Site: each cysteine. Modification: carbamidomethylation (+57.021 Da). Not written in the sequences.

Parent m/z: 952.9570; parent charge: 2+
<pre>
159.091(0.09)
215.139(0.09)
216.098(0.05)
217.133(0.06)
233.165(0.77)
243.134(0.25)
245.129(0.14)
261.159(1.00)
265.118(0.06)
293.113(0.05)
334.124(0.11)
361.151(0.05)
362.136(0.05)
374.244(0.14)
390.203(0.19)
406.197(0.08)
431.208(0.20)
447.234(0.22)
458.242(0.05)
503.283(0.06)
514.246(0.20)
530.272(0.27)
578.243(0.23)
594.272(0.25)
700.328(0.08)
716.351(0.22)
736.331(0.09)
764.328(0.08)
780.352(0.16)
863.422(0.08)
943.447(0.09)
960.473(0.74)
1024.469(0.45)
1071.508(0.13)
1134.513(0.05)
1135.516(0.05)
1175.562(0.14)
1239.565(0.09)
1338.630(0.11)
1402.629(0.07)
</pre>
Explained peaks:
y3 447.234
y4 594.272
y5 780.352
y7 1024.469
y9 1239.565
y10 1402.629
b2 261.159
b3 374.244
b4 503.283
y4-CH4SO 530.272
y5-CH4SO 716.351
y8-NH3 1135.516
y9-CH4SO 1175.562
y10-CH4SO 1338.630
b7-H2O 863.422
b8-H2O 960.473
a2 233.165
internal-LE-CO 215.139
internal-SQ 216.098
internal-PF-CO 217.133
internal-LE 243.134
internal-PF 245.129
internal-EY-CO 265.118
internal-EY 293.113
internal-WM(ox) 334.124
internal-FLE 390.203
internal-LEY 406.197
internal-PFW 431.208
internal-PFWM(ox) 578.243
internal-PFWM(ox)W 764.328
imm W 159.091
Putative IDs:
- IFLEYSQPFWM(ox)WNK (98%)
Modified residues: oxidation on M11
Formula: C94H125N19O22S
Backbone bonds with an ion: 8 of 13
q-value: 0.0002
Observed mass: 1903.899 Da
Order taken from the database: I1-F2, S6-Q7, P8-F9, W12-K14

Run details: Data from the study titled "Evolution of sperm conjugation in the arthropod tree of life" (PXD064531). Conditions of this sample: organism: Cuerna striata; material: spermatostyles (pooled from several males); extract: SDS-PAGE gel slice, in-gel tryptic digest; fraction: gel slice 2. The protease here was trypsin. Run on Orbitrap Fusion Lumos.